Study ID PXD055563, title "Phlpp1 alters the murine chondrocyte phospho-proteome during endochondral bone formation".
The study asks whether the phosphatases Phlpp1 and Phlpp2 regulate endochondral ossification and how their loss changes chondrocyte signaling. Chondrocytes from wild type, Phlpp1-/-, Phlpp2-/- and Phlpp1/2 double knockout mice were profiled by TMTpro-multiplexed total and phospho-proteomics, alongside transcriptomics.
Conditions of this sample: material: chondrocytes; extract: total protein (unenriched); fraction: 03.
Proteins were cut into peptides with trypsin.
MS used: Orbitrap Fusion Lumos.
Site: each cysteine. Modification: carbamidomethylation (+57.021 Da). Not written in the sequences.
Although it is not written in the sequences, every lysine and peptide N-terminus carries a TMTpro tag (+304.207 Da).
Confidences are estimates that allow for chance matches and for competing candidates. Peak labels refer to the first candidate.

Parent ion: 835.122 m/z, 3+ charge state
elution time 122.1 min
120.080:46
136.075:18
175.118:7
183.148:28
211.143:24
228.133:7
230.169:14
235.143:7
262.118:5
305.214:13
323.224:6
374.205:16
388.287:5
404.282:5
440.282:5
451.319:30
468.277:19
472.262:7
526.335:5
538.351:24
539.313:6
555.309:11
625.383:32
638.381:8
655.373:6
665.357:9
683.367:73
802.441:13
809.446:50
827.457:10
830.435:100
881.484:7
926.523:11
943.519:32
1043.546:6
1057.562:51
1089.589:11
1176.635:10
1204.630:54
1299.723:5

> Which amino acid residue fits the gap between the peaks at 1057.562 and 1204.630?
Subtraction gives 147.068, which matches the residue mass of phenylalanine (F) (147.068).

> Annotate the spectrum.
* 830.44 = b4
* 683.37 = b3
* 1204.63 = b7
* 1057.56 = b6
* 809.45 = y4-H2O
* 120.08 = imm. F
* 943.52 = b5
* 625.38 = y3
* 451.32 = y1
* 183.15 = int(PI-CO)
* 538.35 = y2
* 211.14 = int(PI)
* 468.28 = b1
* 136.08 = imm. Y
* 374.21 = int(PIY)
* 305.21 = cleaved tag
* 802.44 = a4
* 926.52 = y5
* 1089.59 = y6
* 555.31 = b2
* 827.46 = y4
* 1176.64 = a7
* 665.36 = b3-H2O
* 228.13 = int(IN)
* 655.37 = a3
* 1299.72 = y8
* 440.28 = a1
* 262.12 = int(NF)

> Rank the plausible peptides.
YSQFINFPIYVW(+15.99)SSK
How sure: 90%
Next best: none

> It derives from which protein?
Endoplasmin (Hsp90b1, P08113), residues 271 to 285.